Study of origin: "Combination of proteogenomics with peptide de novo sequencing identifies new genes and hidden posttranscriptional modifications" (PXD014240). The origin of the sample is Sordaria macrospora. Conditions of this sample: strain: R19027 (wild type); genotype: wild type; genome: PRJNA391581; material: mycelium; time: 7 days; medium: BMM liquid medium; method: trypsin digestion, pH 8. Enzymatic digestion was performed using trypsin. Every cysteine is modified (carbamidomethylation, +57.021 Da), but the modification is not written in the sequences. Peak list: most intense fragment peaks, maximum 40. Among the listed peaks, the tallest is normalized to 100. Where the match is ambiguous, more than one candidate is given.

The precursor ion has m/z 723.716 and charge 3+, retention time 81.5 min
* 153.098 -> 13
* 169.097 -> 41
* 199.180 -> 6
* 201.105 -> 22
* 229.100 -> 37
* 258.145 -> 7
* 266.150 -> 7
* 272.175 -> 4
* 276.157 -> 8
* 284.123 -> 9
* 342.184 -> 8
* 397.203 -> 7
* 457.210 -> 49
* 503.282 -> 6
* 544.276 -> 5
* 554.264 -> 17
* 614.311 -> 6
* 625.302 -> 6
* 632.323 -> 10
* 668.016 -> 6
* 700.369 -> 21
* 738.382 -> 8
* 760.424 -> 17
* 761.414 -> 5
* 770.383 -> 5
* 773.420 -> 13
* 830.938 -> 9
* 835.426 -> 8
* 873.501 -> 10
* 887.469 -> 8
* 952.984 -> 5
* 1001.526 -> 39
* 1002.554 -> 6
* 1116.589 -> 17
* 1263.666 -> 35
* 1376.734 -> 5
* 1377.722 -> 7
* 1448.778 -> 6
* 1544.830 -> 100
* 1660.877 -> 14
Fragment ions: 276.157 y2 | 503.282 y4 | 632.323 y5 | 760.424 y6 | 873.501 y7 | 1116.589 y9 | 1263.666 y10 | 1376.734 y11 | 1544.830 y13 | 169.097 b2 | 266.150 b3 | 625.302 b6 | 258.145 y2-H2O | 614.311 y5-H2O | 201.105 internal-PM-CO | 229.100 internal-PM | 284.123 internal-DPA | 342.184 internal-PMI | 457.210 internal-PMID | 544.276 internal-PALFD | 554.264 internal-PPMID
Sequence: APPMIDPALFDQLKENIEK
ID confidence: 99%
Close rivals: -
Mods: none
Calculated mass: 2168.1187 Da
Protein match: Translin (SMACR_06546, A0A8S8ZUJ5)
Position in protein: 2-20
Taxon: Sordaria macrospora